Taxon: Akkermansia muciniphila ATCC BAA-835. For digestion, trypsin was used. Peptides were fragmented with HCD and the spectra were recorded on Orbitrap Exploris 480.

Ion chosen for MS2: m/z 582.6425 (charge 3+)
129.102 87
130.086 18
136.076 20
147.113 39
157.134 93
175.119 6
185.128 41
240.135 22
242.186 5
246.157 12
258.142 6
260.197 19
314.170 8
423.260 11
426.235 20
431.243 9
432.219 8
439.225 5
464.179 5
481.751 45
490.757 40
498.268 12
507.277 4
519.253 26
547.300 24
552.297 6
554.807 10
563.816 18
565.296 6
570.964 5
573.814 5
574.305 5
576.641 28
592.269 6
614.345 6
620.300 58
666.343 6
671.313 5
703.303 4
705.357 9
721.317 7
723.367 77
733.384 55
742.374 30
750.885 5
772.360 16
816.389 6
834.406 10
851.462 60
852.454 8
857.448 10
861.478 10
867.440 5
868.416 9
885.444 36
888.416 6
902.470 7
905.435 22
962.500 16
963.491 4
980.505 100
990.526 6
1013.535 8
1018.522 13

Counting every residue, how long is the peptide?
Its length is 15 residues.

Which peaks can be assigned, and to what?
y1: 175.119
y2: 246.157
y4: 432.219
y5: 519.253
y6: 620.300
y7: 733.384
y8: 861.478
y8++: 431.243
b5: 671.313
b6: 772.360
b7: 885.444
b8: 1013.535
b8++: 507.277
b9++: 563.816
b10++: 614.345
b13++: 750.885
b7-H2O: 867.440
b7-NH3: 868.416
b8-H2O++: 498.268
b9-H2O++: 554.807
b13-NH3++: 742.374
a7: 857.448
precursor-H2O+++: 576.641

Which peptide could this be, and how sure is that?
1. QQREETLKLTSGEAR (prob. 0.99)
Probable second peptide in the scan: AIEKGNEYLK, charge 2, m/z 582.82; its peaks: y1 147.113, b2 185.128, y2 260.197, b3 314.170, y3 423.260, y5 666.343, y6 723.367, y7 851.462, b8 905.435, y8 980.505, b9 1018.522